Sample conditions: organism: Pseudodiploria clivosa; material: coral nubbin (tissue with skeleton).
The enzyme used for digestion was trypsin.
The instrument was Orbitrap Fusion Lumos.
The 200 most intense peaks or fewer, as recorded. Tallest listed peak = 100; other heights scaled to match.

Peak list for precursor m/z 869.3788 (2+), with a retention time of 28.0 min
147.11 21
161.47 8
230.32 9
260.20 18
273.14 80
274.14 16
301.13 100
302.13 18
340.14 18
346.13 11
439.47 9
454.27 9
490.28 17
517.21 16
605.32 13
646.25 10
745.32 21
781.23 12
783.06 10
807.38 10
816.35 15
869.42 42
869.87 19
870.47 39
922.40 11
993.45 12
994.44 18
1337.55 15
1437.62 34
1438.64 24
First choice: HYTDEVADSDDETIK
Match confidence: confident, 99%
Error: +3.1 ppm | Intensity explained: 63% | Backbone bonds with an ion: 10 of 14 | Neutral mass: 1736.743 Da | Order taken from the database: H1-Y2, T3-D4, S9-D10, E12-T13
Fragment annotation: 147.11 y1, 260.20 y2, 273.14 a2, 274.14 a2 13C, 301.13 b2, 302.13 b2 13C, 490.28 y4, 517.21 b4, 605.32 y5, 646.25 b5, 745.32 b6, 807.38 y7, 816.35 b7, 922.40 y8, 993.45 y9, 1437.62 y13